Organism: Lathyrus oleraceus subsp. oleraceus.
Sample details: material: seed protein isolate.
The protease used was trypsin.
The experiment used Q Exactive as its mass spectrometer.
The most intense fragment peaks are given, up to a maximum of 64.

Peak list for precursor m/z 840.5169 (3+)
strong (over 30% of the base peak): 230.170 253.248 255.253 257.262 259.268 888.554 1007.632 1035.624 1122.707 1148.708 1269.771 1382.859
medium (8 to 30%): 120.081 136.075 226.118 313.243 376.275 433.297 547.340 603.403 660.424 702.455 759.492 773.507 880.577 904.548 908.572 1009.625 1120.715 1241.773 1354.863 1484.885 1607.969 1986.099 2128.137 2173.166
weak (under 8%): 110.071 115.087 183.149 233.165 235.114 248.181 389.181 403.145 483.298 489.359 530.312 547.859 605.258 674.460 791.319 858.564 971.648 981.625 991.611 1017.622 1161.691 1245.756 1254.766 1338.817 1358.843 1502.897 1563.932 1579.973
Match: (tmt)-K(tmt)DVSFLPISGLMGLNLK(tmt) (confident)
Mods: a TMT 6/10/11-plex tag on the N-terminus, a TMT 6/10/11-plex tag on K1 and a TMT 6/10/11-plex tag on K17; Chemical formula: C108[13C]12H202N23[15N]3O29S; Calculated monoisotopic mass: 2518.5165 Da; Precursor mass error: +4.9 ppm; Explained intensity: 36%; Cleavages seen: 12 of 16; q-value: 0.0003; Protein: Tr-type G domain-containing protein (KIW84_070137, A0A9D4VGN8); Organism: Pisum sativum; Order taken from the database: K1-D2, V3-S4, S9-G10, G13-L14
Ion assignments: 376.275 [y1]; 489.359 [y2]; 603.403 [y3]; 773.507 [y5]; 904.548 [y6]; 1017.622 [y7]; 1161.691 [y9]; 702.455 [b2]; 888.554 [b4]; 1035.624 [b5]; 1148.708 [b6]; 1245.756 [b7]; 1358.843 [b8]; 1502.897 [b10]; 674.460 [a2]; 1007.632 [a5]; 1120.715 [a6]; 120.081 [imm(F)]; 230.170 [tag ion]